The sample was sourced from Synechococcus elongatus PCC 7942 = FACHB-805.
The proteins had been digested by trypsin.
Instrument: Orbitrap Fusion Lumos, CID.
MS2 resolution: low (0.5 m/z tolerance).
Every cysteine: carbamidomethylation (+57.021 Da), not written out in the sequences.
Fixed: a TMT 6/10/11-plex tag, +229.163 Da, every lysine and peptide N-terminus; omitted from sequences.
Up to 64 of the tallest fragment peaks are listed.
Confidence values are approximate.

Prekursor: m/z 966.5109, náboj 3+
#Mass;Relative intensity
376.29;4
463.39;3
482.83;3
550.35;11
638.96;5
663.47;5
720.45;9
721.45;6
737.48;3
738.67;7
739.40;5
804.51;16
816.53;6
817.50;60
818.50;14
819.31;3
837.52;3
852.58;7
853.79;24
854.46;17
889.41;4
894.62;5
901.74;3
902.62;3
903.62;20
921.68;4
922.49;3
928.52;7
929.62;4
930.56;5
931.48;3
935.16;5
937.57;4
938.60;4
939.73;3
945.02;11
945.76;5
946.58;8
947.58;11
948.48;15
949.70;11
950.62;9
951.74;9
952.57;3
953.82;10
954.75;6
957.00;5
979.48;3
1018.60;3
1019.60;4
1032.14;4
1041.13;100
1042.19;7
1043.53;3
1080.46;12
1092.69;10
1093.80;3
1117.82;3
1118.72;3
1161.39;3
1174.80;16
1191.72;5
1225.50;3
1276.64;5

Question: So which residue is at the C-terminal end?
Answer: K, that is, lysine.

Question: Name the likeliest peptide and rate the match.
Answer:
1) YTQDNQTPVAEMVVQFPGLSSK, near certain

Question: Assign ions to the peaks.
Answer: 376.29 (y1), 463.39 (y2), 482.83 (y7++), 550.35 (y3), 663.47 (y4), 720.45 (y5), 737.48 (b4), 804.51 (b12++), 817.50 (y6), 818.50 (y6 13C), 853.79 (b13++), 903.62 (b14++), 946.58 (y7-H2O), 947.58 (y7-NH3), 979.48 (b6), 1041.13 (b16++), 1080.46 (b7), 1092.69 (y8), 1093.80 (y8 13C), 1174.80 (b19++), 1191.72 (y9), 1276.64 (b9)

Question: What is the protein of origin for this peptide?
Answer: Single-stranded DNA-binding protein (Synpcc7942_0079, Q31S58), residues 18 to 39.

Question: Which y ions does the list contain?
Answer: y1, y2, y3, y4, y5, y6, y7, y8 and y9.

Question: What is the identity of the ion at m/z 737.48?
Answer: For m/z 737.48, the assignment is b4: the first 4 residues (YTQD), charge 1+.